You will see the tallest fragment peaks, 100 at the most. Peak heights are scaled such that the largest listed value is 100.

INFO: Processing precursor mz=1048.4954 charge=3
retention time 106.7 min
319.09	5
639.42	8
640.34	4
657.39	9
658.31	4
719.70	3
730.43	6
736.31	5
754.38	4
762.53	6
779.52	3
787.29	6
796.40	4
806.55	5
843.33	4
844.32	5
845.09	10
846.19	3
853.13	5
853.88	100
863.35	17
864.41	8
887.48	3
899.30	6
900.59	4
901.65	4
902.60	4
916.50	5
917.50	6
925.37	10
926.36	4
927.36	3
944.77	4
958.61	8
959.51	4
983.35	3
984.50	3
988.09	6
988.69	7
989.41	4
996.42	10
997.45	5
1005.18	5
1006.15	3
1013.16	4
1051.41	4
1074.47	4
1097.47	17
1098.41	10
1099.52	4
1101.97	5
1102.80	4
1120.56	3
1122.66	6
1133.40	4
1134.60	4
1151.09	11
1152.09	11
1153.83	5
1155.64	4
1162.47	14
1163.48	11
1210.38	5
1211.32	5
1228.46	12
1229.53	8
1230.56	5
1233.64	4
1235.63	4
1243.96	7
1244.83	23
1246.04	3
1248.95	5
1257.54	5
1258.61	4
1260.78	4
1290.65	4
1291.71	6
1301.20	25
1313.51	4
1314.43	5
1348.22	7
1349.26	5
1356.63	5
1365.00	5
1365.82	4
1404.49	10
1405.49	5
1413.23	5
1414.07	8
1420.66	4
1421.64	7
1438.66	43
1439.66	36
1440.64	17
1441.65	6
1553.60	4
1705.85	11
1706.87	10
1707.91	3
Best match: (ac)-ASSQKLWGGRFTGATDPLMTAYNESIHY
Est. probability: 90%
Formula: C140H207N37O44S
Theoretical neutral mass: 3142.4818 Da
Bond coverage: 12 of 27
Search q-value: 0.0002
Protein: Probable argininosuccinate lyase (argx, P50514)
Location: 2-29
Protein's organism: Schizosaccharomyces pombe
Order not shown by the fragments: A1-L6, G9-F11, T12-G13, A14-T15, P17-L18, Y22-I26, H27-Y28
Matched peaks:
| m/z | ion |
|---|---|
| 319.09 | y2 |
| 925.37 | y7 |
| 996.42 | y8 |
| 1097.47 | y9 |
| 1228.46 | y10 |
| 1438.66 | y12 |
| 1553.60 | y13 |
| 863.35 | y15(2+) |
| 1122.66 | y20(2+) |
| 1151.09 | y21(2+) |
| 657.39 | b6 |
| 843.33 | b7 |
| 900.59 | b8 |
| 1260.78 | b11 |
| 1705.85 | b16 |
| 853.88 | b16(2+) |
| 958.61 | b18(2+) |
| 1074.47 | b20(2+) |
| 1413.23 | b26(2+) |
| 1420.66 | y12-H2O |
| 1421.64 | y12-NH3 |
| 1404.49 | b26-H2O(2+) or b26-NH3(2+) |
| 658.31 | b6+i |
| 926.36 | y7+i |
| 997.45 | y8+i |
| 1098.41 | y9+i |
| 1229.53 | y10+i |
| 1439.66 | y12+i |
| 1706.87 | b16+i |

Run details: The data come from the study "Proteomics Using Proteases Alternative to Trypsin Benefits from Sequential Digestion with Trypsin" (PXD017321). Sample organism: Schizosaccharomyces pombe OY26. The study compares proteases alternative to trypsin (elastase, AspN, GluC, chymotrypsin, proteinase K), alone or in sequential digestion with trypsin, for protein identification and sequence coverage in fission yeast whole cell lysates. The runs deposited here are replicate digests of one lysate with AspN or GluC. Sample conditions: strain: oy26; material: whole cell lysate; extract: in-gel digest with AspN. Digested with Asp-N. Tandem mass spectra were obtained on LTQ Orbitrap Elite by means of CID fragmentation. MS2 resolution: low (0.5 m/z tolerance).